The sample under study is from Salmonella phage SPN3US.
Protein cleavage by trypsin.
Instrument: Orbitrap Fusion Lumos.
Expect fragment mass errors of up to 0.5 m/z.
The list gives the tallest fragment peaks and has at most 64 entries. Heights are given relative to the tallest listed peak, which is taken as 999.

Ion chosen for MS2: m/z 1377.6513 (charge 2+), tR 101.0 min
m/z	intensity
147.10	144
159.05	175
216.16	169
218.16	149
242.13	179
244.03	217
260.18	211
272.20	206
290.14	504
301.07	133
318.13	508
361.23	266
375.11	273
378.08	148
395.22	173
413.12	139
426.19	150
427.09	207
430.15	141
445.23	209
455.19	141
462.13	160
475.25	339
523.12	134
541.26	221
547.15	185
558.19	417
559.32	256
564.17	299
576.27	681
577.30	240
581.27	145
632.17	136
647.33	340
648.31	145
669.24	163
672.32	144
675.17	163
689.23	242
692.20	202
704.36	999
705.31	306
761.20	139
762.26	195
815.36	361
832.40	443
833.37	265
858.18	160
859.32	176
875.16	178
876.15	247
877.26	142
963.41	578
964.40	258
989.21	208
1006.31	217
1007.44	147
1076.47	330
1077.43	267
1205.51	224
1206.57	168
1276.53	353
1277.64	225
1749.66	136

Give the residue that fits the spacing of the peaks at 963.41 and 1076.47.
A difference of 113.06 is observed; it matches leucine or isoleucine (L/I), residue mass 113.08.

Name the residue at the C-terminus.
That is lysine (K).

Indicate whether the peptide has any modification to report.
None.

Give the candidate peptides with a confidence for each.
WMMDQSNIGSGATVAELMQGATNTLK (0.99)

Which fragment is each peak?
y1 (147.10) | y2-H2O (242.13) | y2 (260.18) | a2 (290.14) | b2-NH3 (301.07) | b2 (318.13) | y3 (361.23) | y4 (475.25) | b4-NH3 (547.15) | b4 (564.17) | y5 (576.27) | y5 13C (577.30) | y6 (647.33) | y6 13C (648.31) | b5-NH3 (675.17) | b5 (692.20) | y7 (704.36) | y7 13C (705.31) | b6-H2O (761.20) | b6-NH3 (762.26) | y8-NH3 (815.36) | y8 (832.40) | y8 13C (833.37) | y18++ or b7-H2O (875.16) | b7-NH3 (876.15) | b7-NH3 13C (877.26) | y9 (963.41) | y9 13C (964.40) | b8 (1006.31) | b8 13C (1007.44) | y10 (1076.47) | y10 13C (1077.43) | y11 (1205.51) | y11 13C (1206.57) | y12 (1276.53) | y12 13C (1277.64)

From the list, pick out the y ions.
y1, y2, y3, y4, y5, y6, y7, y8, y9, y10, y11 and y12.

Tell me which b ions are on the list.
b2, b4, b5 and b8.

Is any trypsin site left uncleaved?
The peptide contains none.

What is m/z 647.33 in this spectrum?
The ion at m/z 647.33 is y6, corresponding to the last 6 residues (ATNTLK), charge 1+.